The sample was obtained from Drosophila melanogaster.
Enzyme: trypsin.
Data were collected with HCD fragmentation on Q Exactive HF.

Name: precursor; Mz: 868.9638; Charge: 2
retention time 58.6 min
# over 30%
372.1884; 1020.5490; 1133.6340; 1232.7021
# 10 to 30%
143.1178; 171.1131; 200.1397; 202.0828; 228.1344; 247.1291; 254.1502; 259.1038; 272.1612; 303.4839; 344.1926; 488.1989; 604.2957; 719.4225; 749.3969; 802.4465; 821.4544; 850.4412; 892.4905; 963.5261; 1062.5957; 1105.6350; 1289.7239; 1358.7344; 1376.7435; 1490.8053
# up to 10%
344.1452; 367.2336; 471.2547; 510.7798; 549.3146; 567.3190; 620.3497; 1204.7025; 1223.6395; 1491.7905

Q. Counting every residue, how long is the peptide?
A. 17 residues in total.

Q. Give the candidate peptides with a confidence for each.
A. GITLEGLHAQLVGSNLD
Confidence: high, 99%

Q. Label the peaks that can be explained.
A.
1133.6340: b11
1232.7021: b12
1020.5490: b10
372.1884: internal GSNL
892.4905: b9
821.4544: b8
259.1038: internal GSN
143.1178: a2
1490.8053: b15
272.1612: b3
1289.7239: b13
200.1397: internal NL-CO
247.1291: y2
488.1989: y5-NH3
228.1344: internal NL
1105.6350: a11
1376.7435: b14
254.1502: b3-H2O
171.1131: b2
1358.7344: b14-H2O
202.0828: internal SN
604.2957: y6
802.4465: b16++
1223.6395: y12
344.1452: y3-NH3
367.2336: b4-H2O
1204.7025: a12
510.7798: b10++
567.3190: b11++

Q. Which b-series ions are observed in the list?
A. b2, b3, b8, b9, b10, b11, b12, b13, b14, b15 and b16.